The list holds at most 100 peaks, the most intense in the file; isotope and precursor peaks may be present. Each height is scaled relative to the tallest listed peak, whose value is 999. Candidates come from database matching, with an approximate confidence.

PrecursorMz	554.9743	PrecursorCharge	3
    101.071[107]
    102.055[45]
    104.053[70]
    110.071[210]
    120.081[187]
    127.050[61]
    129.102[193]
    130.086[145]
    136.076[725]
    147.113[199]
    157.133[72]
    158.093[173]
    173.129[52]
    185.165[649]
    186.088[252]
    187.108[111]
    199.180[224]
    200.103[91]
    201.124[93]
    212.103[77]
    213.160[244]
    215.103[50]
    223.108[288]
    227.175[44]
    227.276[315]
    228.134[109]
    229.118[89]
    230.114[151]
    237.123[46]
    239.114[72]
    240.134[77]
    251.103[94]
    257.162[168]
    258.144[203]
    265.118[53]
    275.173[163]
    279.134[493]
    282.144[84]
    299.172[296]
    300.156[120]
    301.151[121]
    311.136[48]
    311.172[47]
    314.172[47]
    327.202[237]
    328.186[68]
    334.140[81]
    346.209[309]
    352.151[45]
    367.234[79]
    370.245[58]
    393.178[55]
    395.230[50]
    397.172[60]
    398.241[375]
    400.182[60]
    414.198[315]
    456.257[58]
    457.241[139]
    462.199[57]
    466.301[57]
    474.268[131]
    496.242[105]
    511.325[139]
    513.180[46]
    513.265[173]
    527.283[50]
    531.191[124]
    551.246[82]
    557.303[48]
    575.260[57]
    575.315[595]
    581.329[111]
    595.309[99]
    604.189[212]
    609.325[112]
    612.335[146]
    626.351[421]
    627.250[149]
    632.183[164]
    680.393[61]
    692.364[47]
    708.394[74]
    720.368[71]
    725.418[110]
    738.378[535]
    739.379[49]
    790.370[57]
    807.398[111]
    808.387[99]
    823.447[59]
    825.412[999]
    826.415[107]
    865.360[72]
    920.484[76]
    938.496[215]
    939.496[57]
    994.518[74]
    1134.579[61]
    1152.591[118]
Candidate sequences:
1) VLNAIDVLSYTQAQK | confident, 99%
Modifications: none
Mass error: +1.3 ppm
Intensity explained: 72%
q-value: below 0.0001
Residues the ladder does not order: V1-L2
Fragment annotation: y1 147.113; y2 275.173; y3 346.209; y4 474.268; y5 575.315; y6 738.378; y7 825.412; y8 938.496; y10 1152.591; b2 213.160; b3 327.202; b4 398.241; b5 511.325; b6 626.351; b7 725.418; y1-H2O 129.102; y1-NH3 130.086; y2-H2O 257.162; y2-NH3 258.144; y4-H2O 456.257; y4-NH3 457.241; y5-H2O 557.303; y6-H2O 720.368; y7-H2O 807.398; y7-NH3 808.387; y8-H2O 920.484; y10-H2O 1134.579; b6-NH3 609.325; b7-NH3 708.394; a2 185.165; a4 370.245; internal NA-CO 158.093; internal LS-CO 173.129; internal NA 186.088; internal DV-CO 187.108; internal QA 200.103; internal LS 201.124; internal TQ-H2O 212.103; internal DV 215.103; internal SY-CO 223.108; internal LN 228.134; internal ID 229.118; internal TQ 230.114; internal YT-CO 237.123; internal SY 251.103; internal YT 265.118; internal LNA 299.172; internal AID 300.156; internal TQA 301.151; internal IDV 328.186; internal SYT-H2O 334.140; internal SYT 352.151; internal YTQ 393.178; internal NAID 414.198; imm(Q) 101.071; imm(Y) 136.076; y6 M+1 739.379; y7 M+1 826.415; y8 M+1 939.496

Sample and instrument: Proteolytic enzyme: trypsin. Frag. method: HCD.